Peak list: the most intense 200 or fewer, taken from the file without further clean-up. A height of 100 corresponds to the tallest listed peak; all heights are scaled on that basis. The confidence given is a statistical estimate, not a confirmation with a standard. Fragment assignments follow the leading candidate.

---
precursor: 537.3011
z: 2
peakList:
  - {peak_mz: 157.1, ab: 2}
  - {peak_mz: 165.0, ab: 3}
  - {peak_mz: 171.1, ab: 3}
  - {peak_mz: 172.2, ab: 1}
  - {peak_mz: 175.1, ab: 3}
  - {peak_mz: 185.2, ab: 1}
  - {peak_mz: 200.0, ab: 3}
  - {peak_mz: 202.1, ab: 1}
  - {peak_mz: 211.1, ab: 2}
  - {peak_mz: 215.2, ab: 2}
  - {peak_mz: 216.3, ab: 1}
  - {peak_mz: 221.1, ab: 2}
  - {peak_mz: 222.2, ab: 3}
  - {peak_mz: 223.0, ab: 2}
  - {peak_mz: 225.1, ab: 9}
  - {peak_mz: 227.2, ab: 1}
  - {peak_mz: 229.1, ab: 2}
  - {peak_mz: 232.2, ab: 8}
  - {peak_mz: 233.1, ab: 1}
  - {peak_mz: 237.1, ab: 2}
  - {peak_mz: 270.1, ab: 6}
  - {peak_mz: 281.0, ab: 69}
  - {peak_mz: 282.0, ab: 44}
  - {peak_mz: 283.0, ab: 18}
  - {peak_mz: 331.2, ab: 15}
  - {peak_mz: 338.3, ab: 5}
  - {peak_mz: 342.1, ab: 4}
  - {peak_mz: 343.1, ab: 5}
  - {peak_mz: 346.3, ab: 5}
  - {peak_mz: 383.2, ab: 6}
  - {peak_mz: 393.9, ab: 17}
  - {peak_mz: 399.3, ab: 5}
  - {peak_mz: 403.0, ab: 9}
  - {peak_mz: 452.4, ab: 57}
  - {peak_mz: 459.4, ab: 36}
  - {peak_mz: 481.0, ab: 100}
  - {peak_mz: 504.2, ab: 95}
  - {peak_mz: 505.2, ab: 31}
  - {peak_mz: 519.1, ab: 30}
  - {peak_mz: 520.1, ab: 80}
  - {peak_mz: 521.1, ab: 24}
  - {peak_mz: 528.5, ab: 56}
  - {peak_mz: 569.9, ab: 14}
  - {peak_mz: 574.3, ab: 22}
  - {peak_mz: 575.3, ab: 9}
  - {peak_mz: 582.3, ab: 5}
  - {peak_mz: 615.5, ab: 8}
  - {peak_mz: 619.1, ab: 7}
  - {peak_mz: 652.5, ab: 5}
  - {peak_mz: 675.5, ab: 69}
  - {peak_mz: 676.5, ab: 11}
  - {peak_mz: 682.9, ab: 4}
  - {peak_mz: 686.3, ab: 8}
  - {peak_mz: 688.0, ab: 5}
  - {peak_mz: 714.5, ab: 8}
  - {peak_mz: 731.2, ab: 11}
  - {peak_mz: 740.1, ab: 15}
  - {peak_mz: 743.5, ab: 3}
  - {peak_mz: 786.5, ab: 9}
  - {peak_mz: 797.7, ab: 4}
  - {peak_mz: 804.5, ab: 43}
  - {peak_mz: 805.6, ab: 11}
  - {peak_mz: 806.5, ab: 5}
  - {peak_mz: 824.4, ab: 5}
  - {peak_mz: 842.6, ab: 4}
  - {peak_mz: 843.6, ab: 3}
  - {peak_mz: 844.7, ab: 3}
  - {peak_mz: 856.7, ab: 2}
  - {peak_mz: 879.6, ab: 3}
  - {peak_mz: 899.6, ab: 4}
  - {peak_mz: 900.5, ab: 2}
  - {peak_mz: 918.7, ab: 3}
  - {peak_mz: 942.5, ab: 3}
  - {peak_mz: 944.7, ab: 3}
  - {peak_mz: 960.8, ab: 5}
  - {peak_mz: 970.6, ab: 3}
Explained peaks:
y1 +R 175.1
y2 +G 232.2
y3 +V 331.2
y4 +K 459.4
y5 +D 574.3
y6 +T 675.5
y6^2+ 338.3
y7 +E 804.5
y7^2+ 403.0
y8^2+ +V 452.4
y9^2+ +G 481.0
b2 +IG 171.1
b3 +V 270.1
b4 +E 399.3
b6 +TD 615.5
b7 +K 743.5
b8 +V 842.6
b9 +G 899.6
y7-18 786.5
y7-18^2+ 393.9
b8-18 824.4
precursor-18^2+ 528.5
y5 isotope 575.3
y6 isotope 676.5
y7 isotope 805.6
b8 isotope 843.6
b9 isotope 900.5
Rank 1: IGVETDKVGR (confident)
Modified residues: none | Share of listed intensity explained: 48% | Backbone bonds with an ion: 9 of 9 | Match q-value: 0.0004 | Residues the ladder does not order: none

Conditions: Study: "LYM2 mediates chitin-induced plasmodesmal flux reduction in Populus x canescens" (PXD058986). The sample was obtained from Populus tremula x Populus alba. Recorded for this sample: strain: INRA 717-1B4; material: leaf; extract: chitin bead affinity pull-down, SDS-PAGE gel slice in-gel tryptic digest. Enzyme used for proteolysis: trypsin. Acquisition was done on LTQ Orbitrap Velos. Fragment masses are of low resolution, good to about 0.5 m/z.